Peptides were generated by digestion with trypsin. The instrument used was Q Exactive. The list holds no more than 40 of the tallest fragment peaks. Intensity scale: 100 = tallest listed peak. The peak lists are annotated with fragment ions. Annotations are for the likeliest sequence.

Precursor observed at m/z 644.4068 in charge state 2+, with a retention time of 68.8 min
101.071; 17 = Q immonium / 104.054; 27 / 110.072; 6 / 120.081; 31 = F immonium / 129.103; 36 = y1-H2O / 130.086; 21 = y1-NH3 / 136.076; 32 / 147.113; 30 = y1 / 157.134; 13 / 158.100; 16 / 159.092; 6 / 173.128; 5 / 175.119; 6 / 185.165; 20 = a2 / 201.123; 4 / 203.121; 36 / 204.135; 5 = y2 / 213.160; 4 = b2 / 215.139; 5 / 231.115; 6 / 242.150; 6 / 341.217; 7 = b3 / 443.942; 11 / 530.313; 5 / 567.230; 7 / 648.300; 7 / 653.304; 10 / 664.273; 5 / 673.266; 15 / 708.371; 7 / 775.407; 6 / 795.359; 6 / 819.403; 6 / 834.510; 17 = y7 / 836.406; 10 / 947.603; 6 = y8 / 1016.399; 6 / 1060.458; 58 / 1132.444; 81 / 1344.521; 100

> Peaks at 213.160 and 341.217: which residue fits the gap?
Measured gap 128.057 versus residue mass 128.059: a match to glutamine (Q).

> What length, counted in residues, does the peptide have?
11 amino acid residues.

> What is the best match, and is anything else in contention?
1. VLQIIKEIFGK [secure, 98%]

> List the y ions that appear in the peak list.
y1, y2, y7 and y8.

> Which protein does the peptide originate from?
Chaperone protein DnaK (dnaK, A0A0B7GVT9, Treponema phagedenis), residues 343 to 353; it is shared, with other genes numbering 1.

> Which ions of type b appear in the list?
b2 and b3.